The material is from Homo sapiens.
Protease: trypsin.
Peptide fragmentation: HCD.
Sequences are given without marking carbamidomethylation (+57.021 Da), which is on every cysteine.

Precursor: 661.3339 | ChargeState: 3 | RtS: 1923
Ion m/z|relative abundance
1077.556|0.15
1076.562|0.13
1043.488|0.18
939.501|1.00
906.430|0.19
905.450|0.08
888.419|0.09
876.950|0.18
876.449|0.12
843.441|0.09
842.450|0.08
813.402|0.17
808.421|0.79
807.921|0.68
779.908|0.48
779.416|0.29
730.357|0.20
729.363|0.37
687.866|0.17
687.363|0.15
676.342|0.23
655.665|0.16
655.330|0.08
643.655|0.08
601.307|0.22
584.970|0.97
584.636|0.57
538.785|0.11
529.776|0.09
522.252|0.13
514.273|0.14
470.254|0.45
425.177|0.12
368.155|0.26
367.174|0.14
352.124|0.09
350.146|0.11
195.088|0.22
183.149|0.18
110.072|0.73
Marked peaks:
  110.072 imm(H)
  195.088 internal HG
  350.146 b3-H2O
  368.155 b3
  425.177 b4
  470.254 y8(2+)
  514.273 y4
  522.252 b10(2+)
  529.776 y9-H2O(2+)
  538.785 y9(2+)
  584.636 y16(3+)
  584.970 y16(3+) M+1
  601.307 y5
  655.330 parent-H2O(3+)
  655.665 parent-NH3(3+)
  687.363 y12(2+)
  687.866 y12(2+) M+1
  729.363 y6
  779.416 y14(2+)
  807.921 y15(2+)
  808.421 y15(2+) M+1
  842.450 y7
  876.449 y16(2+)
  876.950 y16(2+) M+1
  888.419 b9-H2O
  906.430 b9
  939.501 y8
  1043.488 b10
  1076.562 y9
  1077.556 y9 M+1
Proposed sequence: TQ(deam)HGPSPTVHPIQSPQNR 0.99
Mods: deamidation on Q2 | Molecular formula: C84H132N28O28 | Monoisotopic mass: 1980.9766 Da | Error: +1.7 ppm | Intensity explained: 84% | Bond coverage: 10 of 17 | Species: Homo sapiens | Precursor neutral mass: 1980.980 Da | Stretches of unproven order: T1-Q2, P5-S6, P7-V9, P15-R18